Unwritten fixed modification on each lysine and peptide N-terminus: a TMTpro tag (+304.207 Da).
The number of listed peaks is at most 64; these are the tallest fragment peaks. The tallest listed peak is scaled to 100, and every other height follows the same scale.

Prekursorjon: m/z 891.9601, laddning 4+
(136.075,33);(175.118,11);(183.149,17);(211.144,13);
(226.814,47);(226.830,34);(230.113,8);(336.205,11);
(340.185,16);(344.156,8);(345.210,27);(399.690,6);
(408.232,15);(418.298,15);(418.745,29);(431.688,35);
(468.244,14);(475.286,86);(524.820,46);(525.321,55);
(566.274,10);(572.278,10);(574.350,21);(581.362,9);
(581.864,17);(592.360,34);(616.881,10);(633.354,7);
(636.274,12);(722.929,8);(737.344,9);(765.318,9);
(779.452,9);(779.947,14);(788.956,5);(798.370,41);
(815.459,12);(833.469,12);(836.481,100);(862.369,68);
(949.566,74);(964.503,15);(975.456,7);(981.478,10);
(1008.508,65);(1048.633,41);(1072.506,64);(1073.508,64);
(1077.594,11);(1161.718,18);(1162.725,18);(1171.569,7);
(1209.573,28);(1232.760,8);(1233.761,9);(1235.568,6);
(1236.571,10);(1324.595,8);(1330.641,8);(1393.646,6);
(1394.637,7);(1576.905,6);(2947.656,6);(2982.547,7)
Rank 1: LSSPFLVLATQNPLEQEGTYPLPEAQM(ox)DR
Conf.: 0.99
Modified residues: oxidation on M27; Theoretical neutral mass: 3563.8142 Da; Intensity explained: 57%; Backbone bonds with an ion: 15 of 28; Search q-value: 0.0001; Observed mass: 3563.811 Da; Order not fixed by the main ion series: P4-F5, T10-E17, G18-T19, A25-D28
Fragment ions: 136.08: immonium Y, 175.12: y1, 340.19: internal PLE, 344.16: internal TQN, 399.69: y7-CH4SO²⁺, 418.30: b1, 431.69: y7²⁺, 468.24: internal PLEQ, 572.28: y5-CH4SO, 574.35: b3-H2O, 592.36: b3, 636.27: y5, 765.32: y6, 798.37: y7-CH4SO, 836.48: b5, 862.37: y7, 949.57: b6, 975.46: y8, 1008.51: y9-CH4SO, 1048.63: b7, 1072.51: y9, 1073.51: y9+i, 1161.72: b8, 1162.73: b8+i, 1171.57: y10-CH4SO, 1232.76: b9, 1233.76: b9+i, 1235.57: y10, 1393.65: y12, 2982.55: b25-H2O
Probably co-isolated: AEQISMIFQDPMTSLNPYMR/3 at m/z 892.77, with 566.27: y4, 633.35: b3, 833.47: b5, 964.50: b6, 981.48: y8, 1077.59: b7, 1209.57: y10, 1324.60: y11

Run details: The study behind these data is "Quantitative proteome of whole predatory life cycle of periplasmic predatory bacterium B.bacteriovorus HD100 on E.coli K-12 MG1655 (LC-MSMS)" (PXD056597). Sample from Bdellovibrio bacteriovorus HD100. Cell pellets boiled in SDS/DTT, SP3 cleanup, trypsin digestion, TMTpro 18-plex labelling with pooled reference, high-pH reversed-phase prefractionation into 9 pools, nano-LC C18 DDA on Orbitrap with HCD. Conditions of this sample: strain: HD100 and K-12 MG1655; material: cell pellet; genotype: wild type; medium: Ca/HEPES buffer. Proteolytic enzyme: trypsin. Analysis was carried out on Orbitrap Fusion Lumos.